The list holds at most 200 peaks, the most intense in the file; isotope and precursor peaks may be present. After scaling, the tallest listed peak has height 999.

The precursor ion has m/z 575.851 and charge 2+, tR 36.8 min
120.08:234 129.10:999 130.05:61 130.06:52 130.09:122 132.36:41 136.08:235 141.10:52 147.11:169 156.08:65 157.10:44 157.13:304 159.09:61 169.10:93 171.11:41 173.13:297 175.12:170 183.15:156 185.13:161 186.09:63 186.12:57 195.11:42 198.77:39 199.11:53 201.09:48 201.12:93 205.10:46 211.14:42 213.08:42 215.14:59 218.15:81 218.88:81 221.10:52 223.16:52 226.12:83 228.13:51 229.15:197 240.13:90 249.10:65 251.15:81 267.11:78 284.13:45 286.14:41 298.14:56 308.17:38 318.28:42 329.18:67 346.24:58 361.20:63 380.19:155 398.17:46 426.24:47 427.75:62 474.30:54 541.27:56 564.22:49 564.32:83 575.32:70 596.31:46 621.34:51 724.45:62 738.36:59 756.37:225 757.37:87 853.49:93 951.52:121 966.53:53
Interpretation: ALIEHIQKAK (secure, 99%)
Elemental formula: C52H91N15O14; Theoretical neutral mass: 1149.6870 Da; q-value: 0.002; Observed mass: 1149.687 Da
Fragment matches:
129.10 → y1-H2O
157.13 → a2
147.11 → y1
185.13 → b2
130.09 → y1-NH3
201.12 → y2-NH3
853.49 → y7
564.32 → b5
218.15 → y2
724.45 → y6
346.24 → y3
474.30 → y4

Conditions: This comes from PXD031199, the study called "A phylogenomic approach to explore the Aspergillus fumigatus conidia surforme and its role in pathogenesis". Sample details: material: conidial surface peptides (trypsin shaving); medium: potato dextrose agar. The protease used was trypsin. Spectrometer: Q Exactive HF.